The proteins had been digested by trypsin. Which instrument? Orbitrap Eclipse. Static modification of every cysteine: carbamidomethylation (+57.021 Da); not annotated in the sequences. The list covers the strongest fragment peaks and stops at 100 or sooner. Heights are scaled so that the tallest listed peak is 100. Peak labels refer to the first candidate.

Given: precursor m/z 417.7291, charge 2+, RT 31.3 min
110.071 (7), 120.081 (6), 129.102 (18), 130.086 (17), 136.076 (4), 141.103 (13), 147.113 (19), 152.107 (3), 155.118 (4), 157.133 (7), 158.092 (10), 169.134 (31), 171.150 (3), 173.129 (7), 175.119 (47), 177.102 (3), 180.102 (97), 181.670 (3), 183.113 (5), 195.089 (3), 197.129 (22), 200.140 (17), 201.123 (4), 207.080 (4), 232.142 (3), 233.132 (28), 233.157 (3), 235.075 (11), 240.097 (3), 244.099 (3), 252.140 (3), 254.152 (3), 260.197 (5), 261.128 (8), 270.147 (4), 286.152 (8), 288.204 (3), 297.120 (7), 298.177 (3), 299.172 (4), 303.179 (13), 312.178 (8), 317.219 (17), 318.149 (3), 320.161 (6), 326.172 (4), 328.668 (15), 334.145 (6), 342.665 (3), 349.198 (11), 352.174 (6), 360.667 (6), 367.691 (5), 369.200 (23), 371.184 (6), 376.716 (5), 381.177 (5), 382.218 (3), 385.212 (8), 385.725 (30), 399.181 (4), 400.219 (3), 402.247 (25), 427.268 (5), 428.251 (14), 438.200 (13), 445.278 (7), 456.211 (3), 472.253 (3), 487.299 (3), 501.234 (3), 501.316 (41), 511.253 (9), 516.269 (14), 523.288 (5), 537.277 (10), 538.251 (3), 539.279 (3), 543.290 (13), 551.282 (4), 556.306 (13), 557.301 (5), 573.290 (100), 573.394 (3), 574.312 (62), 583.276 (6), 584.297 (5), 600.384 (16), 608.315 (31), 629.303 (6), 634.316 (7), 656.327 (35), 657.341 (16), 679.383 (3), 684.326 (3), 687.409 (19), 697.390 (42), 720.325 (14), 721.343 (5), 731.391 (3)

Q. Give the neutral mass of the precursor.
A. 833.444 Da. Working: subtract the proton mass 1.00728 from the m/z, then multiply by 2.

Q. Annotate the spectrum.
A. [(175.119, "y1"), (501.316, "y5"), (402.247, "y4"), (600.384, "y6"), (303.179, "y3"), (235.075, "b2"), (158.092, "y1-NH3"), (286.152, "y3-NH3"), (334.145, "b3"), (270.147, "b3-CH4SO"), (207.080, "a2"), (232.142, "y2")]

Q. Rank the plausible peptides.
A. M[Oxidation]SVVVAGR
Estimated probability: 99%
Likely co-fragmented peptide: IM[Oxidation]GFGHR, 2+, precursor 417.21. Ions: b2 261.128, y2 312.178, b3 318.149, y3 369.200, y4 516.269, y5 573.290, y6 720.325